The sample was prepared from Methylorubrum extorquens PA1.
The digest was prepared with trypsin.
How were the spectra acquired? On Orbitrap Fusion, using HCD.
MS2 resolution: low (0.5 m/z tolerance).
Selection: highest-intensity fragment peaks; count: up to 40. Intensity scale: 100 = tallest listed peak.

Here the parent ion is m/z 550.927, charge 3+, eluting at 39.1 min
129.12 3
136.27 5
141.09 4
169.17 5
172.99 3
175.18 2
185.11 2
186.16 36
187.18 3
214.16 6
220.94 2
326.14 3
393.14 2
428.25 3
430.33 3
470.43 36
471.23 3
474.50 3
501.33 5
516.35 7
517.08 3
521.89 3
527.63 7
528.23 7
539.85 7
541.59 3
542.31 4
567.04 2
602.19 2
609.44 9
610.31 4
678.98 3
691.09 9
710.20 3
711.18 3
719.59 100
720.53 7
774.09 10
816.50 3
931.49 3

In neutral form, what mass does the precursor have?
1649.759 Da; that is (m/z − 1.00728) times 3.

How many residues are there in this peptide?
A total of 14 residues.

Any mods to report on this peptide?
No, none to report.

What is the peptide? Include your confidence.
NVGYYDGGYYAPRR
Est. probability: 0.99
Not ruled out: nothing close

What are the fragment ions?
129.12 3 ?
136.27 5 ?
141.09 4 ?
169.17 5 ?
172.99 3 ?
175.18 2 y1
185.11 2 ?
186.16 36 a2
187.18 3 ?
214.16 6 b2
220.94 2 ?
326.14 3 ?
393.14 2 ?
428.25 3 y3
430.33 3 ?
470.43 36 y8^2+
471.23 3 ?
474.50 3 ?
501.33 5 ?
516.35 7 ?
517.08 3 ?
521.89 3 ?
527.63 7 ?
528.23 7 ?
539.85 7 ?
541.59 3 ?
542.31 4 ?
567.04 2 ?
602.19 2 ?
609.44 9 y10^2+
610.31 4 ?
678.98 3 ?
691.09 9 y11^2+
710.20 3 ?
711.18 3 ?
719.59 100 y12^2+
720.53 7 ?
774.09 10 ?
816.50 3 ?
931.49 3 ?

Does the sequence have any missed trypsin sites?
1 left uncut: after R13.

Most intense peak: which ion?
For m/z 719.59, the assignment is y12^2+: the last 12 residues (GYYDGGYYAPRR), charge 2+.

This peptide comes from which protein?
Rhodanese domain-containing protein (KEC54_12210, A0A2N9ASP4), residues 98 to 111.